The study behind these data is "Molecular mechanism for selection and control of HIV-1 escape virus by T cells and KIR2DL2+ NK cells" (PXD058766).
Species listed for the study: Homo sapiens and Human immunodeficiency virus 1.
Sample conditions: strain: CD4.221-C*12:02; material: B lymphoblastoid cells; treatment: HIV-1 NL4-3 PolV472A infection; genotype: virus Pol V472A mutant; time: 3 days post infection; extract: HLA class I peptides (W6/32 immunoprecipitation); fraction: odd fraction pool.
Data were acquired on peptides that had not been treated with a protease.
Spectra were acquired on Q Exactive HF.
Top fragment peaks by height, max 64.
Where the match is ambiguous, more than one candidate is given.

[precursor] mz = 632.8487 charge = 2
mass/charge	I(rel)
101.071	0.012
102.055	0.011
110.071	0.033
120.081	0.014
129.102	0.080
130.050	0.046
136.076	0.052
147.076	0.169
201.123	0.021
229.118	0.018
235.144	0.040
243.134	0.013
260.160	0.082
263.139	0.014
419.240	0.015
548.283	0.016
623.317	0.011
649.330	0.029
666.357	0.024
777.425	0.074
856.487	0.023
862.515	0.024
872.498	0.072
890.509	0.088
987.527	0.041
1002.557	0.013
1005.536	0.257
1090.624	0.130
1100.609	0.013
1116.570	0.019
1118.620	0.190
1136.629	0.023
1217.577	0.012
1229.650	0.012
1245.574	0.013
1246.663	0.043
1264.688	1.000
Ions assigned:
147.076,y1
260.160,y2
1002.557,y8
263.139,b2
419.240,b3
548.283,b4
649.330,b5
777.425,b6
890.509,b7
1005.536,b8
1118.620,b9
130.050,y1-NH3
243.134,y2-NH3
872.498,b7-H2O
987.527,b8-H2O
1100.609,b9-H2O
235.144,a2
862.515,a7
1090.624,a9
1264.688,precursor
201.123,LD-CO internal
229.118,LD internal
101.071,immonium Q
102.055,immonium E
136.076,immonium Y
Suggested sequence: YVRETKLDLQ - very strong
Modifications: none
Chemical formula: C56H93N15O18
Calculated monoisotopic mass: 1263.6823 Da
Precursor mass error: +0.4 ppm
Bonds covered: 8 of 9
From protein: DDB1- and CUL4-associated factor 13 (DCAF13, Q9NV06)